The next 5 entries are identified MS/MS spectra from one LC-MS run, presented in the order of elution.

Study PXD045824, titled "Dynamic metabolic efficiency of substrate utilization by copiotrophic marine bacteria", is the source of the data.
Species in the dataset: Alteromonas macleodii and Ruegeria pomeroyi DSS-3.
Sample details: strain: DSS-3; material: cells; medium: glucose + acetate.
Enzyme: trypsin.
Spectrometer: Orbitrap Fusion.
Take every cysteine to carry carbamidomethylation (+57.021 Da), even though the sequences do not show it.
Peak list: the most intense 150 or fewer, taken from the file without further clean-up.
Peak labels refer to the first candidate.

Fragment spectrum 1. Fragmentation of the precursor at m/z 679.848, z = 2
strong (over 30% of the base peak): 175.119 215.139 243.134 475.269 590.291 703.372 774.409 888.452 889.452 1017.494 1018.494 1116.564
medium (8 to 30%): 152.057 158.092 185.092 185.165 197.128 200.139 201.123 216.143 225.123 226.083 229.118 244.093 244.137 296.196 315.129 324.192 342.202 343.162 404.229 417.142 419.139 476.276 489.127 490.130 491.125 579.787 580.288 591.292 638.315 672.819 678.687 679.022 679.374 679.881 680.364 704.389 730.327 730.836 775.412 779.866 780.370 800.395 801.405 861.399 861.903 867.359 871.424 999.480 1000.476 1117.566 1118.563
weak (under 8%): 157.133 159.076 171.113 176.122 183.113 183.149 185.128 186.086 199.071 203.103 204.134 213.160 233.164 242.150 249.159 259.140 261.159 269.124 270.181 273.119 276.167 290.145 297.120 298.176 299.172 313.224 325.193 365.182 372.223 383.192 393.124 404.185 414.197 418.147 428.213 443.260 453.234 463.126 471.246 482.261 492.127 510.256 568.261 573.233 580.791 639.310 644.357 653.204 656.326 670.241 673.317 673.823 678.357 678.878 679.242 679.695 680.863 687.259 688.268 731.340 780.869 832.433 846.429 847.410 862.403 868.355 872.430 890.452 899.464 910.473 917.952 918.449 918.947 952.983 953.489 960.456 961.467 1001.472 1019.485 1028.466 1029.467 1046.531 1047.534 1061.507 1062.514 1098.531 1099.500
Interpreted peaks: 157.133 = int AI-CO | 158.092 = y1-NH3 | 175.119 = y1 | 176.122 = y1 13C | 185.128 = int AI | 185.165 = int LV-CO | 186.086 = int NA | 201.123 = int VE-CO | 213.160 = int LV | 215.139 = a2 | 216.143 = a2 13C | 225.123 = b2-H2O | 226.083 = int EN-H2O | 229.118 = int VE | 243.134 = b2 | 244.093 = int EN | 244.137 = b2 13C | 259.140 = y2-NH3 | 276.167 = y2 | 297.120 = int ENA-H2O | 299.172 = int NAI | 315.129 = int ENA | 324.192 = b3-H2O | 325.193 = b3-H2O 13C | 342.202 = b3 | 343.162 = int VEN | 404.229 = y4 | 414.197 = int VENA | 428.213 = int ENAI | 453.234 = b4-H2O | 471.246 = b4 | 568.261 = b5-NH3 | 590.291 = y6 | 591.292 = y6 13C | 638.315 = b6-H2O | 656.326 = b6 | 703.372 = y7 | 774.409 = y8 | 775.412 = y8 13C | 871.424 = y9-NH3 | 872.430 = y9-NH3 13C | 888.452 = y9 | 889.452 = y9 13C | 890.452 = y9 13C2 | 999.480 = y10-H2O | 1000.476 = y10-NH3 | 1001.472 = y10-NH3 13C | 1017.494 = y10 | 1018.494 = y10 13C | 1116.564 = y11 | 1117.566 = y11 13C | 1118.563 = y11 13C2
Proposed sequence: ELVENAIDAGATR 99%

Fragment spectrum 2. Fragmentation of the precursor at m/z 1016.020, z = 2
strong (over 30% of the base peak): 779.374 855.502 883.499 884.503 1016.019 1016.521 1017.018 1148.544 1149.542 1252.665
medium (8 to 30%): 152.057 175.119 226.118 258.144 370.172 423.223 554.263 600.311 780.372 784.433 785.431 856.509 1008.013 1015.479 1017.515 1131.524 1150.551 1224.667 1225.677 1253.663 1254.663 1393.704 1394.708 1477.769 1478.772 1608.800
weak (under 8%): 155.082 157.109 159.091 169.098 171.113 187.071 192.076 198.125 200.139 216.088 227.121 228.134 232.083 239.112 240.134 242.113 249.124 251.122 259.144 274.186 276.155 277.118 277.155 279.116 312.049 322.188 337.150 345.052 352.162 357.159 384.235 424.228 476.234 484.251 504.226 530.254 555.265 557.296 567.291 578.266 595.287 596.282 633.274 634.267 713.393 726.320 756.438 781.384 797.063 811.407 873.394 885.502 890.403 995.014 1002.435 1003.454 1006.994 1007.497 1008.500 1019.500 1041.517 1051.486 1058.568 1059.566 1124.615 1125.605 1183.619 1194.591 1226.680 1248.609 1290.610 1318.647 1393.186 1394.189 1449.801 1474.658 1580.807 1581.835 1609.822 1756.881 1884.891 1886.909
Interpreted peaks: 155.082 = int PG | 171.113 = int AV | 198.125 = int QP-CO | 200.139 = a2 | 226.118 = int QP | 227.121 = int QP 13C | 228.134 = b2 | 242.113 = int PGS | 249.124 = int FE-CO | 251.122 = int MF-CO | 258.144 = y2-H2O | 259.144 = y2-H2O 13C | 276.155 = y2 | 277.118 = int FE | 279.116 = int MF | 357.159 = int PQM | 370.172 = int PGSQ | 384.235 = b3 | 423.223 = y3 | 424.228 = y3 13C | 504.226 = int PQMF | 554.263 = y4 | 555.265 = y4 13C | 600.311 = b5 | 633.274 = int PQMFE | 713.393 = b6 | 756.438 = a7 | 779.374 = y6 | 780.372 = y6 13C | 784.433 = b7 | 785.431 = b7 13C | 855.502 = a8 | 856.509 = a8 13C | 883.499 = b8 | 884.503 = b8 13C | 885.502 = b8 13C2 | 890.403 = y7-NH3 | 1007.497 = prec-NH3²⁺ | 1016.019 = prec²⁺ | 1016.521 = prec²⁺ 13C | 1017.018 = prec²⁺ 13C2 | 1017.515 = prec²⁺ 13C3 | 1051.486 = y9 | 1124.615 = b11 | 1131.524 = y10-NH3 | 1148.544 = y10 | 1149.542 = y10 13C | 1150.551 = y10 13C2 | 1224.667 = a12 | 1225.677 = a12 13C | 1226.680 = a12 13C2 | 1252.665 = b12 | 1253.663 = b12 13C | 1254.663 = b12 13C2 | 1318.647 = y12 | 1477.769 = b14 | 1478.772 = b14 13C | 1608.800 = b15
Proposed sequence: LNRSELAVPGSQPQMFEK 99%

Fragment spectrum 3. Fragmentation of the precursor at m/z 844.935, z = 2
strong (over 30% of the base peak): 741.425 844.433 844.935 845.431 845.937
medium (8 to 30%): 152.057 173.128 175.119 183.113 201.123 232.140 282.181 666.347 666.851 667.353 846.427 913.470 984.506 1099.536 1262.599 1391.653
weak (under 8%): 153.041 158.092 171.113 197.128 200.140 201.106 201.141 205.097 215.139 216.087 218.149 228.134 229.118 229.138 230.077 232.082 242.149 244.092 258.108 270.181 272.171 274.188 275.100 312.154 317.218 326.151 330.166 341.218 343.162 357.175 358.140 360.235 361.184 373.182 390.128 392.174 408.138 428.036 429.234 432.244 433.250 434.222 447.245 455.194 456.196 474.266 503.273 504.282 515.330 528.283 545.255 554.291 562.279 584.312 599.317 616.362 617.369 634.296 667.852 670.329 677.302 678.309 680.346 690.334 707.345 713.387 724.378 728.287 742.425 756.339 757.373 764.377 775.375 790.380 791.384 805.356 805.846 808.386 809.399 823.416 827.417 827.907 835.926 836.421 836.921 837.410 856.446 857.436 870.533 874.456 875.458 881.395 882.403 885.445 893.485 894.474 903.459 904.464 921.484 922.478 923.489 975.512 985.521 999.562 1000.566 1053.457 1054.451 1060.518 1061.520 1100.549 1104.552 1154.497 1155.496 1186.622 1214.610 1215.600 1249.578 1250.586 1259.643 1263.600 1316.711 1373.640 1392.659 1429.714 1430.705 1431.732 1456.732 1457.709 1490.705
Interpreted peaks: 158.092 = y1-NH3 | 175.119 = y1 | 232.140 = y2 | 242.149 = b2 | 357.175 = b3 | 361.184 = y3 | 434.222 = b8-H2O²⁺ | 474.266 = y4 | 584.312 = b5 | 666.347 = y12²⁺ | 666.851 = y12²⁺ 13C | 667.353 = y12²⁺ 13C2 | 667.852 = y12²⁺ 13C3 | 690.334 = y6 | 757.373 = b14²⁺ | 835.926 = prec-NH3²⁺ | 836.421 = prec-NH3²⁺ 13C | 836.921 = prec-NH3²⁺ 13C2 | 844.433 = prec²⁺ | 844.935 = prec²⁺ 13C | 845.431 = prec²⁺ 13C2 | 845.937 = prec²⁺ 13C3 | 856.446 = y8-H2O | 857.436 = y8-NH3 | 874.456 = y8 | 875.458 = y8 13C | 885.445 = b8 | 975.512 = y9 | 1104.552 = y10 | 1214.610 = b11 | 1456.732 = b13
Proposed sequence: LQDARETALSELEGR as its M+1 isotope 90%
Likely co-fragmented peptide: VTVEYDAGDPEAGIVR, charge 2, m/z 845.92; its peaks: 201.123 = b2 | 274.188 = y2 | 429.234 = b4 | 515.330 = y5 | 741.425 = y7 | 913.470 = y9 | 984.506 = y10 | 1099.536 = y11 | 1262.599 = y12 | 1490.705 = y14

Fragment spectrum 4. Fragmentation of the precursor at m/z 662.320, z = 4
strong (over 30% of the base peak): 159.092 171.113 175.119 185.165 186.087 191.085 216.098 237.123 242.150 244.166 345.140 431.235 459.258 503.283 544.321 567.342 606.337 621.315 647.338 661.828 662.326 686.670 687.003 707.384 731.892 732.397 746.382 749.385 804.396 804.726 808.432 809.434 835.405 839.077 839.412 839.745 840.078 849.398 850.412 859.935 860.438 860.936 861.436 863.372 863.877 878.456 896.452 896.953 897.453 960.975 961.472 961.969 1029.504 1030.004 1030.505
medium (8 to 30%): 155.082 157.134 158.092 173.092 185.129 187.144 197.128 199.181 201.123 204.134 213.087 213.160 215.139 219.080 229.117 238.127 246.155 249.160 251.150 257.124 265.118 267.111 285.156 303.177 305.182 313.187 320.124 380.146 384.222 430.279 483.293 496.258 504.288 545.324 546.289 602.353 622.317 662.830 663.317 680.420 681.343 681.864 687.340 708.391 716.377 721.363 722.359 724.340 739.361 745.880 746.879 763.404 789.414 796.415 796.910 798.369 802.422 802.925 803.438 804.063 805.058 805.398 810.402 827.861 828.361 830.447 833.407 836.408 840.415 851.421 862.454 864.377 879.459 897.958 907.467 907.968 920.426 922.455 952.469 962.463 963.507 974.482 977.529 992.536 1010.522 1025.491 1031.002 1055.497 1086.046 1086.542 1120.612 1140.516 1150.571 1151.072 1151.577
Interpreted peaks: 158.092 = y1-NH3 | 175.119 = y1 | 191.085 = a2 | 219.080 = b2 | 303.177 = y2 | 345.140 = int SQE | 431.235 = y3 | 544.321 = y4 | 545.324 = y4 13C | 686.670 = y17³⁺ | 687.003 = y17³⁺ 13C | 687.340 = y17³⁺ 13C2 | 707.384 = y5 | 708.391 = y5 13C | 731.892 = y12²⁺ | 732.397 = y12²⁺ 13C | 796.415 = y13²⁺ | 796.910 = y13²⁺ 13C | 808.432 = y6 | 809.434 = y6 13C | 827.861 = b14²⁺ | 828.361 = b14²⁺ 13C | 839.077 = y21³⁺ | 839.412 = y21³⁺ 13C | 839.745 = y21³⁺ 13C2 | 840.078 = y21³⁺ 13C3 | 863.372 = b15²⁺ | 863.877 = b15²⁺ 13C | 864.377 = b15²⁺ 13C2 | 896.452 = y15²⁺ | 896.953 = y15²⁺ 13C | 897.453 = y15²⁺ 13C2 | 897.958 = y15²⁺ 13C3 | 960.975 = y16²⁺ | 961.472 = y16²⁺ 13C | 961.969 = y16²⁺ 13C2 | 962.463 = y16²⁺ 13C3 | 1029.504 = y17²⁺ | 1030.004 = y17²⁺ 13C | 1030.505 = y17²⁺ 13C2 | 1031.002 = y17²⁺ 13C3 | 1086.046 = y18²⁺ | 1086.542 = y18²⁺ 13C | 1120.612 = y9 | 1150.571 = y19²⁺ | 1151.072 = y19²⁺ 13C | 1151.577 = y19²⁺ 13C2
Proposed sequence: MSQELHEAEEARDQAITYLQQR 99%
Likely co-fragmented peptide: AVAAAVLGDGNAVEFVPTTGK, charge 3, m/z 663.02; its peaks: 171.113 = b2 | 204.134 = y2 | 242.150 = b3 | 305.182 = y3 | 313.187 = b4 | 384.222 = b5 | 483.293 = b6 | 503.283 = y5 | 602.353 = y6 | 878.456 = y8 | 977.529 = y9 | 1010.522 = b12

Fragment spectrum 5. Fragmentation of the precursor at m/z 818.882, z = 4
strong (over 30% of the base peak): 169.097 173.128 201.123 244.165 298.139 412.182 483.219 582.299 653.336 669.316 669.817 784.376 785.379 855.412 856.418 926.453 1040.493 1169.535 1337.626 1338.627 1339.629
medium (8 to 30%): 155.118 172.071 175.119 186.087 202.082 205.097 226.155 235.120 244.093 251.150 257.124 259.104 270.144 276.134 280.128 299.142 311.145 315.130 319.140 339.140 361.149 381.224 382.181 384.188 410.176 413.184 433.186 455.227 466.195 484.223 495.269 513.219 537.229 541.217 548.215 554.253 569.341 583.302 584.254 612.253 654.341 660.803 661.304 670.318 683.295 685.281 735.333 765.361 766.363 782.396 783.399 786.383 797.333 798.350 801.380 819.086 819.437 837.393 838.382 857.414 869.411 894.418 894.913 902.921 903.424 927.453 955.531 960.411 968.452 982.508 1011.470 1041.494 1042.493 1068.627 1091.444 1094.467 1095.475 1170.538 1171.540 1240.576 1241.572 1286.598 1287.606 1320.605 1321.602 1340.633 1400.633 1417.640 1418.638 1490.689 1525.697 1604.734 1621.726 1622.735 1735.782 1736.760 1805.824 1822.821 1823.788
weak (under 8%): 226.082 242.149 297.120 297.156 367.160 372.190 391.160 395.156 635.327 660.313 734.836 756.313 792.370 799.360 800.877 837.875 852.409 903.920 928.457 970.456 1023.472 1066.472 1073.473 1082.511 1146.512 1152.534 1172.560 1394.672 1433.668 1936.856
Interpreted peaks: 169.097 = int PA | 172.071 = int NG | 173.128 = a2 | 186.087 = int NA | 201.123 = b2 | 202.082 = int SN | 205.097 = int GF | 226.082 = int EN-H2O | 226.155 = y2-H2O | 235.120 = int HP | 244.093 = int EN | 244.165 = y2 | 251.150 = int LH | 257.124 = int NAA | 259.104 = int SNG | 276.134 = int AFG | 297.120 = int AEN-H2O | 297.156 = b3-H2O | 298.139 = b3-NH3 | 299.142 = b3-NH3 13C | 315.130 = int AEN | 319.140 = int NGF | 339.140 = int SGGH | 372.190 = b4 | 381.224 = y3 | 391.160 = int GFDA | 412.182 = int PAEN | 413.184 = int PAEN 13C | 483.219 = int PAENA | 484.223 = int PAENA 13C | 495.269 = y5 | 548.215 = int PMGFD | 554.253 = int PAENAA | 582.299 = y6 | 583.302 = y6 13C | 635.327 = y7-H2O | 653.336 = y7 | 654.341 = y7 13C | 660.313 = y14-H2O²⁺ | 660.803 = y14-NH3²⁺ | 661.304 = y14-NH3²⁺ 13C | 669.316 = y14²⁺ | 669.817 = y14²⁺ 13C | 670.318 = y14²⁺ 13C2 | 734.836 = y15²⁺ | 735.333 = y15²⁺ 13C | 765.361 = b14²⁺ | 784.376 = y8 | 785.379 = y8 13C | 786.383 = y8 13C2 | 792.370 = b15-NH3²⁺ | 800.877 = b15²⁺ | 801.380 = b15²⁺ 13C | 838.382 = y9-NH3 | 855.412 = y9 | 856.418 = y9 13C | 857.414 = y9 13C2 | 894.418 = b17-NH3²⁺ | 894.913 = b17-NH3²⁺ 13C | 902.921 = b17²⁺ | 903.424 = b17²⁺ 13C | 903.920 = b17²⁺ 13C2 | 926.453 = y10 | 927.453 = y10 13C | 928.457 = y10 13C2 | 968.452 = b18²⁺ | 982.508 = b9 | 1023.472 = y11-NH3 | 1040.493 = y11 | 1041.494 = y11 13C | 1042.493 = y11 13C2 | 1169.535 = y12 | 1170.538 = y12 13C | 1171.540 = y12 13C2 | 1240.576 = y13 | 1241.572 = y13 13C | 1320.605 = y26²⁺ | 1337.626 = y14 | 1338.627 = y14 13C | 1339.629 = y14 13C2 | 1340.633 = y14 13C3 | 1525.697 = y16
Proposed sequence: LSNGFNVLHPMGFDAFGMPAENAAMASGGHPK 99%